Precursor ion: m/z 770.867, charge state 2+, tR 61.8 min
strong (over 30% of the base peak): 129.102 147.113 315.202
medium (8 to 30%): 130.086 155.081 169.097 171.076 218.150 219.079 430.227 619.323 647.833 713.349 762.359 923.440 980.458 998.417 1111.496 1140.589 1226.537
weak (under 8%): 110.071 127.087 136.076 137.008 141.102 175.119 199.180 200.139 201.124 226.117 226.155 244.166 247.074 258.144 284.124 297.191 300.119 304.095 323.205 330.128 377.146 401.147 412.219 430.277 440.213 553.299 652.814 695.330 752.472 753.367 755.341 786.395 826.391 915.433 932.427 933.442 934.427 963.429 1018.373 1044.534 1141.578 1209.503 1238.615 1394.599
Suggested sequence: DMGPPKENEIDPAK, 0.99
Modified residues: none
Explained intensity: 76%
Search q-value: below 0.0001
Residues whose order the peaks leave open: P5-K6, N8-E9
Annotated peaks:
ion	m/z
int GP-CO	127.087
y1-H2O+	129.102
y1-NH3+	130.086
int PA-CO	141.102
y1+	147.113
int GP	155.081
int PA	169.097
y2-H2O+	200.139
y2-NH3+	201.124
y2+	218.150
a2+	219.079
int PK	226.155
b2+	247.074
int KE	258.144
int DPA	284.124
y3-H2O+	297.191
b3+	304.095
y3+	315.202
int PPK	323.205
b4+	401.147
y4-H2O+	412.219
y4+	430.227
y11++	619.323
y12++	647.833
int PPKENE	695.330
y13++	713.349
b7+	755.341
prec-NH3++	762.359
y7+	786.395
y8+	915.433
b9+	998.417
b10+	1111.496
y10+	1140.589
b11-NH3+	1209.503
b11+	1226.537
b13+	1394.599

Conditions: The study's record names Macaca mulatta and Rattus norvegicus. Experimental condition: material: dorsolateral prefrontal cortex; time: 25.3 years of age; age group: aged; extract: heat-stable fraction, total lysate (unenriched). The protein sample was treated with trypsin for digestion. The measurements were made on Q Exactive.